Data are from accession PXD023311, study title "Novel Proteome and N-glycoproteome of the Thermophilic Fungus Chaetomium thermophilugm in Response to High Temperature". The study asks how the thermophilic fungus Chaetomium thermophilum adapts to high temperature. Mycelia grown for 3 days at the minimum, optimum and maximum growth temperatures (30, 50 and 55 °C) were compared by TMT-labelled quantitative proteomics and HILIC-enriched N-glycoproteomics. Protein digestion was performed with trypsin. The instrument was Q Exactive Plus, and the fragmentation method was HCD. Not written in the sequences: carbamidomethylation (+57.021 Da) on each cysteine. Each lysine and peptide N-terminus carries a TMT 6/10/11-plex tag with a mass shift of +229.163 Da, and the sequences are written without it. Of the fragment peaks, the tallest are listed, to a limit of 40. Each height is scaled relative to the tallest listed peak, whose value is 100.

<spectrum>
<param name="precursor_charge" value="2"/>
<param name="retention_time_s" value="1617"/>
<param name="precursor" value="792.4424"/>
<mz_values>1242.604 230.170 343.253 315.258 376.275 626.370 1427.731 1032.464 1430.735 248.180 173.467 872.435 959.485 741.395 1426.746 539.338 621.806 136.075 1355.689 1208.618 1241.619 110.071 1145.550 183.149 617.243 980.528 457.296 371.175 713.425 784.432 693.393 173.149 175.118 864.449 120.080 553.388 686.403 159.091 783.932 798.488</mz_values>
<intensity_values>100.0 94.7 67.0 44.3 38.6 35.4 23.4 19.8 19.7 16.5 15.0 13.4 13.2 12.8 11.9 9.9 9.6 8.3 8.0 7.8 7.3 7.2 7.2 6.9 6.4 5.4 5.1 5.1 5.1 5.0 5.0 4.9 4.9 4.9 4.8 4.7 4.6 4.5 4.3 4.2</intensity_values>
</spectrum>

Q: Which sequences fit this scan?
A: LNFGMVTTDK
Certainty: 98%

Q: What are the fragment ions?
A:
- immonium F, 120.080
- tag ion, 230.170
- a1, 315.258
- b1, 343.253
- y1, 376.275
- b2, 457.296
- y4, 693.393
- precursor-NH3^2, 783.932
- precursor-NH3^2 isotope, 784.432
- y7, 980.528
- b9, 1208.618
- y9, 1241.619

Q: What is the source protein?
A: Ribose-phosphate pyrophosphokinase 1 (CTHT_0032280, G0S554, Chaetomium thermophilum), residues 187 to 196.

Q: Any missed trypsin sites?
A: No, none.